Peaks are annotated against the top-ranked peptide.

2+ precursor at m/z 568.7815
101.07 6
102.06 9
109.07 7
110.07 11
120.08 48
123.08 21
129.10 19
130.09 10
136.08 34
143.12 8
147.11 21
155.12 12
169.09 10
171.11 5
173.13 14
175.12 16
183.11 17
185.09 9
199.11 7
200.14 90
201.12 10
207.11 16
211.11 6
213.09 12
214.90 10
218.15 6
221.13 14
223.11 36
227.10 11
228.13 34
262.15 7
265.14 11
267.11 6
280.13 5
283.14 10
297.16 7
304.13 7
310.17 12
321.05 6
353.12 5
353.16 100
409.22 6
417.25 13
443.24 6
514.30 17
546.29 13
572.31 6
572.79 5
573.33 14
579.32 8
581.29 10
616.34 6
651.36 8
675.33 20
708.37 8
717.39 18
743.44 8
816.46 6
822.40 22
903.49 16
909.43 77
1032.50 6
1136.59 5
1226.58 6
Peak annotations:
147.11,y1
417.25,y4
546.29,y5
675.33,y6
822.40,y7
909.43,y8
228.13,b2
129.10,y1-H2O
130.09,y1-NH3
211.11,b2-NH3
297.16,b3-H2O
200.14,a2
102.06,imm E
120.08,imm F
Putative IDs: {"NLSFEEGNVK": 0.99}
Modifications: none
Molecular formula: C49H77N13O18
Precursor mass error: -2.2 ppm
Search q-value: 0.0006
Taxon: Homo sapiens
Observed mass: 1135.548 Da

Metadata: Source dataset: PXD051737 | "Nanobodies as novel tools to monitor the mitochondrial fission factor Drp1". The sample was taken from Homo sapiens. Cleaved with trypsin. The spectra were recorded on Q Exactive HF. Where isotope peaks gave a fragment's charge, it was converted to its singly charged m/z.